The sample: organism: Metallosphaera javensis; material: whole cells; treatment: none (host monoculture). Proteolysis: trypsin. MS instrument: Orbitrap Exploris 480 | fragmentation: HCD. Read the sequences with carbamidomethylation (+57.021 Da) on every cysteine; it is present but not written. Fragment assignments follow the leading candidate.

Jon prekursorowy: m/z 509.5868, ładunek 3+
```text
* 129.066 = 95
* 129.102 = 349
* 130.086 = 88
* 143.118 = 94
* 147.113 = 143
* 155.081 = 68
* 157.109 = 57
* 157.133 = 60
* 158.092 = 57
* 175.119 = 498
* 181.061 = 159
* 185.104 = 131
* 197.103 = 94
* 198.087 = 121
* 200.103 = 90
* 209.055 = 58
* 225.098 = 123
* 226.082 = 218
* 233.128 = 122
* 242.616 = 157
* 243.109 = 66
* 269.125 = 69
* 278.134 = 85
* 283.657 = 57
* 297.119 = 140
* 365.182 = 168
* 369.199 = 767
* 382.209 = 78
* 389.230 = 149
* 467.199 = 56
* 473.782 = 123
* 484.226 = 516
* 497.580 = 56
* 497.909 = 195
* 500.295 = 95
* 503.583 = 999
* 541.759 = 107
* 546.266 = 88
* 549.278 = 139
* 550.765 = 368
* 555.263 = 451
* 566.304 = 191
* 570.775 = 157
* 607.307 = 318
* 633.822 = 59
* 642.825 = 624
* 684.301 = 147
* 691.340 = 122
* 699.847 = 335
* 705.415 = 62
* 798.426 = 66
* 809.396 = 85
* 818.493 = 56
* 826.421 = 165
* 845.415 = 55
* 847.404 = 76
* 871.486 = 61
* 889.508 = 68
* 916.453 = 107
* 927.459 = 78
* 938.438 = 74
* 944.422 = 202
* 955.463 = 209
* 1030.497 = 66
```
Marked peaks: y1 (175.119); y3 (369.199); y3++ (185.104); y4 (484.226); y4++ (242.616); y5 (555.263); y5++ (278.134); y6 (684.301); y8 (944.422); y9++ (550.765); y10++ (607.307); y11++ (642.825); y12++ (699.847); b2 (243.109); y1-H2O (157.109); y1-NH3 (158.092); y4-NH3 (467.199); y9-H2O++ (541.759); y11-H2O++ (633.822); y12-NH3++ (691.340); b2-H2O (225.098); b2-NH3 (226.082); b3-NH3 (297.119); b5-NH3 (566.304); b5-NH3++ (283.657); b7-NH3 (826.421); b8-NH3 (955.463); b10-H2O++ (570.775); p-H2O+++ (503.583); internal RPYE (546.266)
Suggested sequence: QNAIRPYEADGHR
Probability correct: 99%
Mods: none
Mass error: -0.0 ppm
Explained intensity: 68%
Bonds covered: 10 of 12
Measured neutral mass: 1525.739 Da
Residues the ladder does not order: P6-Y7, G11-H12